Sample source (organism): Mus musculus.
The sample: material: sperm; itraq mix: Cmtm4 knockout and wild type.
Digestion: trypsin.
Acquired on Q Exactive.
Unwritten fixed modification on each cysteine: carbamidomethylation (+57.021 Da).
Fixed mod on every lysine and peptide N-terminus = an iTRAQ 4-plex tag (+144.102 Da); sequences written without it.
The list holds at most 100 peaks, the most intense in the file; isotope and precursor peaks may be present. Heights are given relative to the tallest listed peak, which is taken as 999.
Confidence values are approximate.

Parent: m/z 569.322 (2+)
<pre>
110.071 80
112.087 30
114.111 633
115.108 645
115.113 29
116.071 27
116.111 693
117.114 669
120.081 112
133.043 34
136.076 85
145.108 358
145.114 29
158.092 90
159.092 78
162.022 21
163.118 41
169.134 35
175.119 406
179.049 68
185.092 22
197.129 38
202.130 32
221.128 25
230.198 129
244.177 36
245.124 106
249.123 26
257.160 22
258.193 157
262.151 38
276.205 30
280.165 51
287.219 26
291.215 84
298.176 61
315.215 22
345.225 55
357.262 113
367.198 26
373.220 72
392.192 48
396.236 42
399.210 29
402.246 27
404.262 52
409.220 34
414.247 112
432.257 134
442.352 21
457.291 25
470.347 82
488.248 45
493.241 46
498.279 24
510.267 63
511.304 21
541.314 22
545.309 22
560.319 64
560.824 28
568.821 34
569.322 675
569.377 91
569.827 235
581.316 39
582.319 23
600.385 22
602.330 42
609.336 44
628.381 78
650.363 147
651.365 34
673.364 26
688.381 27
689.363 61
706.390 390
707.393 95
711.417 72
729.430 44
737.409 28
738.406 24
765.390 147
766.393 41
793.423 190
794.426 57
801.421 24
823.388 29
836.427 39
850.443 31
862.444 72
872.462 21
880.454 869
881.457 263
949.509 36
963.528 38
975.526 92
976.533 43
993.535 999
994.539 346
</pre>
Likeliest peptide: LSSPVTFSR (confidence 99%)
Modifications: only the fixed ones
Molecular formula: C48[13C]3H84N13[15N]O15
Theoretical neutral mass: 1136.6312 Da
Intensity explained: 70%
Protein: Prostasin (Prss8, Q9ESD1)
Organism: Mus musculus
Observed mass: 1136.629 Da
Peak identities: 112.087 (immonium R-NH3), 114.111 (tag reporter), 115.108 (tag reporter), 115.113 (tag reporter), 116.111 (tag reporter), 117.114 (tag reporter), 120.081 (immonium F), 145.108 (tag ion), 158.092 (y1-NH3), 169.134 (internal PV-CO), 175.119 (y1), 185.092 (internal SP), 197.129 (internal PV), 221.128 (internal TF-CO), 230.198 (a1), 245.124 (y2-NH3), 249.123 (internal TF), 258.193 (b1), 262.151 (y2), 280.165 (internal PVT-H2O), 298.176 (internal PVT), 345.225 (b2), 392.192 (y3-NH3), 404.262 (a3), 409.220 (y3), 414.247 (b3-H2O), 432.257 (b3), 493.241 (y4-NH3), 510.267 (y4), 511.304 (b4-H2O), 560.319 (precursor-H2O++), 560.824 (precursor-H2O++ isotope), 569.322 (precursor++), 569.827 (precursor++ isotope), 600.385 (a5), 609.336 (y5), 628.381 (b5), 688.381 (y6-H2O), 689.363 (y6-NH3), 706.390 (y6), 707.393 (y6 isotope), 711.417 (b6-H2O), 729.430 (b6), 793.423 (y7), 794.426 (y7 isotope), 862.444 (y8-H2O), 880.454 (y8), 881.457 (y8 isotope), 963.528 (b8)